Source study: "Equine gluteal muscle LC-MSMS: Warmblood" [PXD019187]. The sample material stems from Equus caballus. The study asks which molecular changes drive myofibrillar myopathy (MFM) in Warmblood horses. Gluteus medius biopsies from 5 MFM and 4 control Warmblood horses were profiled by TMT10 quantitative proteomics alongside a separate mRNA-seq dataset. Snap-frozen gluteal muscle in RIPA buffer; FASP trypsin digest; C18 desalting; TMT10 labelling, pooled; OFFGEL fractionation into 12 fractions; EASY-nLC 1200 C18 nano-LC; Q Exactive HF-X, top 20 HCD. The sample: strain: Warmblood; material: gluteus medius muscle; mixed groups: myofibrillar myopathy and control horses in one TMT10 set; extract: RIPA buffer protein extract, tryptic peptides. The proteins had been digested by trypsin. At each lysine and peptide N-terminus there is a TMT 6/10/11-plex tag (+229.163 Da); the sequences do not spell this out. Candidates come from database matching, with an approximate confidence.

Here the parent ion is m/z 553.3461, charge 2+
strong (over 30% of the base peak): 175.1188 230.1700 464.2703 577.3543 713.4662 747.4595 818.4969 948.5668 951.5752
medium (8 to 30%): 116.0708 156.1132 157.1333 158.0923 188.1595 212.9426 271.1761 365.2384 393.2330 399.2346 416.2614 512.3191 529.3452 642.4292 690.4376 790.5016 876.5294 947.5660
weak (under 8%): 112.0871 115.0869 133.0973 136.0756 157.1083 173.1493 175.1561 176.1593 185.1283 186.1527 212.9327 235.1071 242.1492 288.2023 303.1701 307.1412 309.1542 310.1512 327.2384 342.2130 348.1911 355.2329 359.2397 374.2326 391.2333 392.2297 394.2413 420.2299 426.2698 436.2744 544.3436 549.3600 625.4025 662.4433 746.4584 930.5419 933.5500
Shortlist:
1) YALIGALR (0.99)
Formula: C49[13C]4H89N12[15N]O12
Error: -7.4 ppm
Matched intensity: 71%
Backbone bonds with an ion: 7 of 7
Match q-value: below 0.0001
Stretches of unproven order: none
Assignments: 112.0871 (imm. R-17) | 136.0756 (imm. Y) | 157.1083 (y1-18) | 157.1333 (int(AL-28)) | 158.0923 (y1-17) | 175.1188 (y1) | 185.1283 (int(AL)) | 230.1700 (whole tag) | 242.1492 (int(IGA)) | 271.1761 (y2-17) | 288.2023 (y2) | 342.2130 (y3-17) | 355.2329 (int(ALIG)) | 359.2397 (y3) | 365.2384 (a1) | 393.2330 (b1) | 399.2346 (y4-17) | 416.2614 (y4) | 436.2744 (a2) | 464.2703 (b2) | 512.3191 (y5-17) | 529.3452 (y5) | 544.3436 (parent-18^2) | 549.3600 (a3) | 577.3543 (b3) | 625.4025 (y6-17) | 642.4292 (y6) | 662.4433 (a4) | 690.4376 (b4) | 713.4662 (y7) | 747.4595 (b5) | 790.5016 (a6) | 818.4969 (b6)